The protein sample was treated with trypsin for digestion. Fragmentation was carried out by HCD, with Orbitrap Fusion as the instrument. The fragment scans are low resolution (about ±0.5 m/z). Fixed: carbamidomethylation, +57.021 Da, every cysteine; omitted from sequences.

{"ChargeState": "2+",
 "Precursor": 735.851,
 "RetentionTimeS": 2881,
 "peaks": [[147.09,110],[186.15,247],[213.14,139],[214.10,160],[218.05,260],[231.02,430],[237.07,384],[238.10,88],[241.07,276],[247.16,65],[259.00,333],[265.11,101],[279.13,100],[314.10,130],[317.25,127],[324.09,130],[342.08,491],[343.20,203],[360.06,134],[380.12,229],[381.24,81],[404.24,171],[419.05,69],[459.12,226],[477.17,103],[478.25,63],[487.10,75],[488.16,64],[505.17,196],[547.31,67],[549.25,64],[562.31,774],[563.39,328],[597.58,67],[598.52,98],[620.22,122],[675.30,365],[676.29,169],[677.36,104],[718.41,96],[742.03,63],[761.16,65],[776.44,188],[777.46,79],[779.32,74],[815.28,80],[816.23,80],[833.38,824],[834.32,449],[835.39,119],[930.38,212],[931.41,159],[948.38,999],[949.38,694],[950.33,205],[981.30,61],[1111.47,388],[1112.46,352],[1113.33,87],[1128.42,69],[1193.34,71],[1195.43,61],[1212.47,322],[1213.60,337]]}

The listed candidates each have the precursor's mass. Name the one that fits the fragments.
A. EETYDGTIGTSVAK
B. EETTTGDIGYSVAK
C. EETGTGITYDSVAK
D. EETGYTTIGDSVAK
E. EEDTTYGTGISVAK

Option A. b and y ions that find a matching peak: 14 for A, 9 for B, 9 for C, 8 for D and 8 for E.

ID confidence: 99%
Annotated peaks: y1 at 147.09, y2 at 218.05, a2 at 231.02, b2-18 at 241.07, b2 at 259.00, y3 at 317.25, b3-18 at 342.08, b3 at 360.06, y4 at 404.24, y5-18 at 487.10, y5 at 505.17, y11-18^2+ at 547.31, y6 at 562.31, y6 M+1 at 563.39, b5-18 at 620.22, y7 at 675.30, y7 M+1 at 676.29, y8 at 776.44, y8 M+1 at 777.46, y9-18 at 815.28, y9 at 833.38, y9 M+1 at 834.32, y10-18 at 930.38, y10 at 948.38, y10 M+1 at 949.38, y11 at 1111.47, y12-17 at 1195.43, y12 at 1212.47